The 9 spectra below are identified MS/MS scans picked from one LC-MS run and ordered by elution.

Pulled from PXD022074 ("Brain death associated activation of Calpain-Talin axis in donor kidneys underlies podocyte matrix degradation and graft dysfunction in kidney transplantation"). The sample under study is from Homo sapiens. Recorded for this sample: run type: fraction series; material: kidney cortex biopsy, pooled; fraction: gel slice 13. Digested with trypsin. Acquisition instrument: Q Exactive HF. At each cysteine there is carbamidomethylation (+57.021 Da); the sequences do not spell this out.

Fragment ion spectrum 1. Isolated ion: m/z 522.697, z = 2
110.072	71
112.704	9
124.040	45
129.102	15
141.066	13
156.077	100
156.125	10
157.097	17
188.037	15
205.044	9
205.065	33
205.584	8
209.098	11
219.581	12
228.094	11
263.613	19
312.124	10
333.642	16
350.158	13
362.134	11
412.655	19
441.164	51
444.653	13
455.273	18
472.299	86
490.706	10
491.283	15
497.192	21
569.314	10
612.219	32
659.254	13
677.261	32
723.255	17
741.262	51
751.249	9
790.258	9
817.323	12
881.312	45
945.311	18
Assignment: VGM(ox)EDM(ox)GHH
Certainty: 99%
Share of listed intensity explained: 49% | Backbone bonds with an ion: 7 of 8 | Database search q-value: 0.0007 | Organism: Homo sapiens
Marked peaks:
110.07,imm. H
129.10,a2
156.08,y1
157.10,b2
205.07,internal GM(ox)
350.16,y3
412.66,y7-CH4SO++
444.65,y7++
497.19,y4
612.22,y5
677.26,y6-CH4SO
723.26,y6-H2O
741.26,y6
945.31,y8

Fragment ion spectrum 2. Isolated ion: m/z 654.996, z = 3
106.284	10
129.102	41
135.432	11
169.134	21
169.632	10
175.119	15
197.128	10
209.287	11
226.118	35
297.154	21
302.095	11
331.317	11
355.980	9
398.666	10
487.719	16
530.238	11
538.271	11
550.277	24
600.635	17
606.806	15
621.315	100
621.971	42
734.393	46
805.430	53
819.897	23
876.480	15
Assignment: VPQATKAEM(ox)DAAIASCKR
Certainty: 90%
Share of listed intensity explained: 68% | Backbone bonds with an ion: 9 of 17 | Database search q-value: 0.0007 | Organism: Homo sapiens
Marked peaks:
169.13,a2
175.12,y1
197.13,b2
226.12,internal PQ
297.15,internal PQA
550.28,y4
621.32,y5
621.97,y17+++
734.39,y6
805.43,y7
819.90,y15++
876.48,y8

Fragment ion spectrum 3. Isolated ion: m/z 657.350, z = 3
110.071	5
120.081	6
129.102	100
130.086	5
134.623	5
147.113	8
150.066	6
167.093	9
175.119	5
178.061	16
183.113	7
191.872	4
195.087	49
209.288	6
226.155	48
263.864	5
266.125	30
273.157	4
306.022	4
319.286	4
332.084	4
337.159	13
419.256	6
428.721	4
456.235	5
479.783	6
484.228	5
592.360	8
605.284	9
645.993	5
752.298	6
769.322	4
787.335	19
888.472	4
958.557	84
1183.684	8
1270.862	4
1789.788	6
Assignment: GHAAFTSDPKPTIEVSGKK
Certainty: 90%
Share of listed intensity explained: 81% | Backbone bonds with an ion: 8 of 18 | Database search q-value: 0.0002 | Organism: Homo sapiens
Marked peaks:
110.07,imm. H
120.08,imm. F
129.10,y1-H2O
130.09,y1-NH3
147.11,y1
167.09,a2
195.09,b2
226.16,internal PK
266.13,b3
273.16,internal SGK
337.16,b4
419.26,y4
456.24,a5
479.78,y9++
484.23,b5
592.36,y11++
769.32,b8-H2O
787.34,b8
888.47,y17++
958.56,y9
1183.68,y11

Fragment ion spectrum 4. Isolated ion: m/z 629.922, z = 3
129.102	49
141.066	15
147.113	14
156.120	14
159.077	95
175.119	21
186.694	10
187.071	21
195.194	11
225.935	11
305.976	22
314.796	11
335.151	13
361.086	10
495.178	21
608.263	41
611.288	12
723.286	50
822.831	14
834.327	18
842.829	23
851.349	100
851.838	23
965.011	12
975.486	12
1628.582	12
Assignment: DAGGRYCQEQDLCCR
Certainty: 99%
Share of listed intensity explained: 64% | Backbone bonds with an ion: 8 of 14 | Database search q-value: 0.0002 | Organism: Homo sapiens
Marked peaks:
159.08,a2
175.12,y1
187.07,b2
335.15,y2
495.18,y3
608.26,y4
723.29,y5
822.83,y12++
834.33,y6-NH3
842.83,y13-NH3++
851.35,y6

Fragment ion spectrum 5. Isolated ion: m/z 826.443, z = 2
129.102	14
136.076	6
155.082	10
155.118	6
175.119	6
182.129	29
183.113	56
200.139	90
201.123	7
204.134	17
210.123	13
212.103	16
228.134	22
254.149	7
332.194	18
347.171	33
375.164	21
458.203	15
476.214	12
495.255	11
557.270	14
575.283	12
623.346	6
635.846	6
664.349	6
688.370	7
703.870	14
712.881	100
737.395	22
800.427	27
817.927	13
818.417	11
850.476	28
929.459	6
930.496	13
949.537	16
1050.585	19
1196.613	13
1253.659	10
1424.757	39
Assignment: QVPGGYTVINKYQGK
Certainty: 99%
Share of listed intensity explained: 79% | Backbone bonds with an ion: 11 of 14 | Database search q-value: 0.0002 | Organism: Homo sapiens
Marked peaks:
129.10,y1-H2O
136.08,imm. Y
155.08,internal PG
183.11,internal TV-H2O
200.14,a2
201.12,internal TV
204.13,y2
210.12,b2-H2O
212.10,internal PGG
228.13,b2
254.15,internal VPG
332.19,y3
375.16,internal PGGY
476.21,internal PGGYT
495.26,y4
575.28,internal PGGYTV
623.35,y5
635.85,y11++
664.35,y12++
703.87,y13-H2O++
712.88,y13++
737.40,y6
817.93,precursor-NH3++
850.48,y7
949.54,y8
1050.59,y9
1196.61,y10-NH3
1253.66,y11-NH3
1424.76,y13

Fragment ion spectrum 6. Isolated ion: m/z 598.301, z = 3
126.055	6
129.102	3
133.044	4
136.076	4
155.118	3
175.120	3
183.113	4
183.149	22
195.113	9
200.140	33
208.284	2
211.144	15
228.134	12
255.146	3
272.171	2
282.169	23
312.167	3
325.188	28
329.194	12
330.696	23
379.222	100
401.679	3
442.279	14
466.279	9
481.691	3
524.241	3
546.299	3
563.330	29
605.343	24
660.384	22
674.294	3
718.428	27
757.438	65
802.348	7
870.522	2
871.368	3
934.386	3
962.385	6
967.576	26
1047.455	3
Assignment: MQREEQCILYLGPR
Certainty: 99%
Share of listed intensity explained: 21% | Backbone bonds with an ion: 9 of 13 | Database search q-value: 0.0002 | Organism: Homo sapiens
Marked peaks:
133.04,imm. C(cam)
136.08,imm. Y
175.12,y1
255.15,y2-NH3
272.17,y2
312.17,y3-NH3
329.19,y3
401.68,b6++
442.28,y4
481.69,b7++
605.34,y5
674.29,b5
718.43,y6
802.35,b6
934.39,a7
962.39,b7
Probably mixed in: NLPLPPPPPPR (2+, m/z 597.85): b2 228.13, b3 325.19, y4 466.28, y5 563.33, y6 660.38, y7 757.44, y8 870.52, y9 967.58

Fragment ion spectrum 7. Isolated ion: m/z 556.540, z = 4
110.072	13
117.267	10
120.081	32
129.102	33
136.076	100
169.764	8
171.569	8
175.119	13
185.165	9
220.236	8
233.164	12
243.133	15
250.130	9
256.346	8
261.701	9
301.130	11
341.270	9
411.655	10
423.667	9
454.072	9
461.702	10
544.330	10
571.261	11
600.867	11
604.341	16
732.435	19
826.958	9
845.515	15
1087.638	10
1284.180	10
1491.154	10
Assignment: YHQAASDSYLELLKEATKR
Certainty: 90%
Share of listed intensity explained: 54% | Backbone bonds with an ion: 8 of 18 | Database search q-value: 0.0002 | Organism: Homo sapiens
Marked peaks:
110.07,imm. H
136.08,imm. Y
175.12,y1
243.13,internal LE
301.13,b2
544.33,y9++
571.26,b5
600.87,y10++
604.34,y5
732.44,y6
826.96,y14++
845.52,y7
1087.64,y9

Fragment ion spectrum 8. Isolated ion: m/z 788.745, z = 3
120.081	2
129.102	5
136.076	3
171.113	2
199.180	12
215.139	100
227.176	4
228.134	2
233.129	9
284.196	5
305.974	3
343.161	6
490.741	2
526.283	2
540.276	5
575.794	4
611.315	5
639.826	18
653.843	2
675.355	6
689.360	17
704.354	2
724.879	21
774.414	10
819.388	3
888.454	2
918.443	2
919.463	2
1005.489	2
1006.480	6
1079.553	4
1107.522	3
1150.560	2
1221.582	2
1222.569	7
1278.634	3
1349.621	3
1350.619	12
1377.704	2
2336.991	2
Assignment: TKAIEHADGGVAAGVAVLDNPYPV
Certainty: 90%
Share of listed intensity explained: 70% | Backbone bonds with an ion: 10 of 23 | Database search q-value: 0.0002 | Organism: Homo sapiens
Marked peaks:
136.08,imm. Y
171.11,internal VA
215.14,y2
228.13,internal GVA
284.20,internal AVL
343.16,internal LDN
490.74,b10++
526.28,b5-NH3
540.28,b11++
575.79,b12++
611.32,b13++
639.83,b14++
689.36,b15++
724.88,b16++
774.41,b17++
888.45,b19++
1079.55,b11
1278.63,b14
1377.70,b15

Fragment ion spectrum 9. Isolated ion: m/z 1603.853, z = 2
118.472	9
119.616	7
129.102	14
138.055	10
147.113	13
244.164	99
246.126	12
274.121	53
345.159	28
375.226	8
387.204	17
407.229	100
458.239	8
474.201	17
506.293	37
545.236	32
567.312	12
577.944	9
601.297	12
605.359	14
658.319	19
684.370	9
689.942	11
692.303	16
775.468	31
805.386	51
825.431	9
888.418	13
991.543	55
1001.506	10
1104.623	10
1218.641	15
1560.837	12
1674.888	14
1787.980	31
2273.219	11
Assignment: ICLAEAFLTADTILNTLQNISEGLVVYPK
Certainty: 99%
Share of listed intensity explained: 78% | Backbone bonds with an ion: 16 of 28 | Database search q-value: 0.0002 | Organism: Homo sapiens
Marked peaks:
129.10,y1-H2O
147.11,y1
244.16,y2
246.13,a2
274.12,b2
345.16,internal CLA
387.20,b3
407.23,y3
458.24,b4
474.20,internal CLAE
506.29,y4
605.36,y5
658.32,b6
775.47,y7
805.39,b7
991.54,y9
1001.51,b9-H2O
1104.62,y10
1560.84,y14
1674.89,y15
1787.98,y16